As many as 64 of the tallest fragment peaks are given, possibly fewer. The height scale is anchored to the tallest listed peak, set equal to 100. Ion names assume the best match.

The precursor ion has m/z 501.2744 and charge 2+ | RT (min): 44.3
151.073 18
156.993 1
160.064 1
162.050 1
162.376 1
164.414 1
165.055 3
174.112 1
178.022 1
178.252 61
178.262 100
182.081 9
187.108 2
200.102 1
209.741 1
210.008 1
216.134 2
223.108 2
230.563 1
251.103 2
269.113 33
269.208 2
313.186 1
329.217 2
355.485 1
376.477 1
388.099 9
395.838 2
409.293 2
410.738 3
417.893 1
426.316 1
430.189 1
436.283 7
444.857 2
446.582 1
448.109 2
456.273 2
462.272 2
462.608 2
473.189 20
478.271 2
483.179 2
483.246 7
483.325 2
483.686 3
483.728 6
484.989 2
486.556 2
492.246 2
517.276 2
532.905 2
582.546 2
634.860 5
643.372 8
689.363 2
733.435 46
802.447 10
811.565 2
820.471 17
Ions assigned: {"y1+ +Y": 182.081, "y2+ +S": 269.113, "y6+": 689.363, "y7+ +I": 802.447, "b2+ +AQ": 200.102, "b3+ +I": 313.186, "b7+": 733.435, "b8+ +S": 820.471, "b8++": 410.738, "y2-H2O+": 251.103}
Call: AQIVHAISY
ID confidence: 0.95
Modifications: none | Chemical formula: C46H72N12O13 | Error: +0.1 ppm | Bonds covered: 4 of 8 | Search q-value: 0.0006 | Protein: SNF-related serine/threonine-protein kinase (SNRK, Q9NRH2) | Position in protein: 121-129 | Neutral mass: 1000.534 Da

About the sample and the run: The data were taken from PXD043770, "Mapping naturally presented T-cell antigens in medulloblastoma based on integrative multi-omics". Organism: Homo sapiens. The sample: material: brain tumor tissue; clinical group: medulloblastoma; extract: HLA class I immunoprecipitation (W6/32). Enzyme: none (no digestion step). Instrument: Orbitrap Fusion Lumos (fragmentation by CID).